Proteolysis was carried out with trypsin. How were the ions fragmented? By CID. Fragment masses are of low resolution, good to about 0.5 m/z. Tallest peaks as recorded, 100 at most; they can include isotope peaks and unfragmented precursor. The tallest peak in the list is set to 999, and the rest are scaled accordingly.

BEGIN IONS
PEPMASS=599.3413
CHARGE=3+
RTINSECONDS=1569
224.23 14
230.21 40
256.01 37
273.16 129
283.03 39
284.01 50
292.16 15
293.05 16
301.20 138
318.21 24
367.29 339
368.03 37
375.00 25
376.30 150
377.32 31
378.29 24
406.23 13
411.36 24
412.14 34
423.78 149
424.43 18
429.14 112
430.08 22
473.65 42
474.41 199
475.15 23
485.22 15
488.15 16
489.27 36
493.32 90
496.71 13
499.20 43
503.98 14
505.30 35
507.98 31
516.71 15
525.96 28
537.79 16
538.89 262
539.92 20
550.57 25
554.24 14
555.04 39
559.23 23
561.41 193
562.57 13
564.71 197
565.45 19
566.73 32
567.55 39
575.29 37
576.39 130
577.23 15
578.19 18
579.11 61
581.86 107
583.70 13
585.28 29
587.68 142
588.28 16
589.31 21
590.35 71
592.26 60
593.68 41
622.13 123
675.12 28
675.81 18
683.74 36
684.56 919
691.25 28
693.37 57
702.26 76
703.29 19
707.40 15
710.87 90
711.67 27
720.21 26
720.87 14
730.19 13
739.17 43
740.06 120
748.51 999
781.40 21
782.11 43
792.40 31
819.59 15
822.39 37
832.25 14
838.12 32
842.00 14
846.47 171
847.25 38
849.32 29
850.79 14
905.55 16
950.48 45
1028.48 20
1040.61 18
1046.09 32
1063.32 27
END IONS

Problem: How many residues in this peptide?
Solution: 10 residues.

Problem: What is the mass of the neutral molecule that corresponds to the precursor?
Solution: 1795.002 Da, from (m/z − 1.00728) × 3.

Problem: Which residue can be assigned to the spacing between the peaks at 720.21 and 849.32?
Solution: Observed difference: 129.11. Matching residue: glutamate (E). Residue mass: 129.04.

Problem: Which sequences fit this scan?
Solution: NWQYQETIK[TMT6plex]K[TMT6plex]
How sure: 0.99

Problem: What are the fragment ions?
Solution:
ion	m/z
a2	273.16
b2	301.20
y2^2	367.29
y1	376.30
y1 iso1	377.32
b3-NH3	412.14
y3^2	423.78
b3	429.14
b3 iso1	430.08
y4^2	474.41
y5^2	538.89
y9^3	561.41
b4	592.26
y7^2	684.56
b9^2	710.87
b5	720.21
y8^2	748.51
y3	846.47
b6	849.32
b7	950.48